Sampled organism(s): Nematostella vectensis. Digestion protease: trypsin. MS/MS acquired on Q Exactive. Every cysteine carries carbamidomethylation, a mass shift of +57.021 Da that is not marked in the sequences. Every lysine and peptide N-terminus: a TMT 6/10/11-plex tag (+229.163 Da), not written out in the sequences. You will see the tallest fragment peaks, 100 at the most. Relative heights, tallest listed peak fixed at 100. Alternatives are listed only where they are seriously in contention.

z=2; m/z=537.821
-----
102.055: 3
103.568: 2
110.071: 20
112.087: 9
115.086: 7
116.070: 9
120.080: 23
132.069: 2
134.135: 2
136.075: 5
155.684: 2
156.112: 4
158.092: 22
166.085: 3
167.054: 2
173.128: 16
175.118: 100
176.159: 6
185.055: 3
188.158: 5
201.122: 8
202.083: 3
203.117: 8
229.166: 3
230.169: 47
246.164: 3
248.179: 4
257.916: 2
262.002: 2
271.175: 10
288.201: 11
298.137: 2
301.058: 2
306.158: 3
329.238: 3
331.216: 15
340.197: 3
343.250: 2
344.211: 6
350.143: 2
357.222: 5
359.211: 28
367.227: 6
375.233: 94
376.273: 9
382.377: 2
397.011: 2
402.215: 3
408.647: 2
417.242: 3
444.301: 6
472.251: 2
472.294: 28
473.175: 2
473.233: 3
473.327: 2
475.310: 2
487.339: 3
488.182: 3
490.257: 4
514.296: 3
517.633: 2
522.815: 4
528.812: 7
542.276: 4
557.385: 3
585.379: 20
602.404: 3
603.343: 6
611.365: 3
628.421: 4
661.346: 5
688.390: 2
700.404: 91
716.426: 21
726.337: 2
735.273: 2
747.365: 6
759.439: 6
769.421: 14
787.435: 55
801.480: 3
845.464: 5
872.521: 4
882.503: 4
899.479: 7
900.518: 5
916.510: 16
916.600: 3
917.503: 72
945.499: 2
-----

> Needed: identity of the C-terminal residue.
R, arginine.

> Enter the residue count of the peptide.
Residue count: 7.

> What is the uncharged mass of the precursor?
1073.627 Da, calculated as (m/z − 1.00728) × 2.

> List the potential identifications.
1) ELLDSIR 99%

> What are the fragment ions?
102.055 is imm E, 112.087 is imm R-NH3, 158.092 is y1-NH3, 173.128 is int SI-CO, 175.118 is y1, 201.122 is int SI, 230.169 is whole tag, 271.175 is y2-NH3, 288.201 is y2, 331.216 is a1, 357.222 is y3-H2O, 359.211 is b1, 375.233 is y3, 444.301 is a2, 472.251 is y4-H2O, 472.294 is b2, 473.233 is y4-NH3, 490.257 is y4, 528.812 is precursor-H2O²⁺, 557.385 is a3, 585.379 is b3, 603.343 is y5, 700.404 is b4, 716.426 is y6, 759.439 is a5, 769.421 is b5-H2O, 787.435 is b5, 872.521 is a6, 882.503 is b6-H2O, 900.518 is b6

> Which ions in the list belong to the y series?
y1, y2, y3, y4, y5 and y6.

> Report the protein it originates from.
Actin interacting protein 3-like C-terminal domain-containing protein (NEMVEDRAFT_v1g240865, A7RUX7), residues 729 to 735.